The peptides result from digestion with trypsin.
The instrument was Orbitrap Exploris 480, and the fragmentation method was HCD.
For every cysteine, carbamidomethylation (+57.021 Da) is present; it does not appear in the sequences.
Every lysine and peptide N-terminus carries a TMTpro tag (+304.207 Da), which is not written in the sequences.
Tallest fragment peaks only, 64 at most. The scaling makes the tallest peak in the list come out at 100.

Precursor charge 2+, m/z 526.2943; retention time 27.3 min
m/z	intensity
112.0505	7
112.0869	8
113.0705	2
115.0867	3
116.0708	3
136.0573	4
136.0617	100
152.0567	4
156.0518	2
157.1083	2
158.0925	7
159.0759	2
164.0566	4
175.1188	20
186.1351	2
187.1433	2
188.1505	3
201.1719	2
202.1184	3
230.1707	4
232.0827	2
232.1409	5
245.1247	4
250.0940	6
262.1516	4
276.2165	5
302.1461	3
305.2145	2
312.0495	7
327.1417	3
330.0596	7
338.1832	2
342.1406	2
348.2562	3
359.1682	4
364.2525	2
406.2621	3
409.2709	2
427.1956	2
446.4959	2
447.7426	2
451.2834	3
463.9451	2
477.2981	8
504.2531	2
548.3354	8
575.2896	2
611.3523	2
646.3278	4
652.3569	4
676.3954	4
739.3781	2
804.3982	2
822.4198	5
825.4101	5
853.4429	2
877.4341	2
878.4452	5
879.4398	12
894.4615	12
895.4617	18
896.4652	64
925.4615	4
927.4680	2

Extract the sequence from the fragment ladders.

The precursor appears at m/z 526.2943 with charge 2+; its neutral mass is 1050.574 Da.

y ladder, read from the C-terminal end, beginning with water plus a proton (19.018):
y1 175.1188: +156.1010 = R
y2 262.1516: +87.0328 = S
y4 504.2531: +242.1015 = a gap that may be N + Q (this step gives no order)
y5 575.2896: +71.0365 = A
y6 646.3278: +71.0382 = A
Step from the last y ion to MH+: 405.25 = T with the terminal +304.21

We read the b series from the N-terminus, starting from a proton (1.007):
b1 406.2621: +405.2548 = T with the terminal +304.21
b2 477.2981: +71.0360 = A
b3 548.3354: +71.0373 = A
b4 676.3954: +128.0600 = Q
MH+ minus water minus the last b ion: 357.18 = a gap, not read here

Given the precursor mass, the b ion at 676.3954 and the y ion at 262.1516 break bonds that are 114.04 apart: N

The matching sequence is TAAQNSR, which has a calculated mass of 1050.574 Da.

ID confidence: 0.99
Annotated peaks:
175.12,y1+
112.09,imm. R-NH3
548.34,b3+
477.30,b2+
158.09,y1-NH3+
262.15,y2+
646.33,y6+
359.17,y3-NH3+
676.40,b4+
245.12,y2-NH3+
406.26,b1+
157.11,y1-H2O+
305.21,whole tag
504.25,y4+
575.29,y5+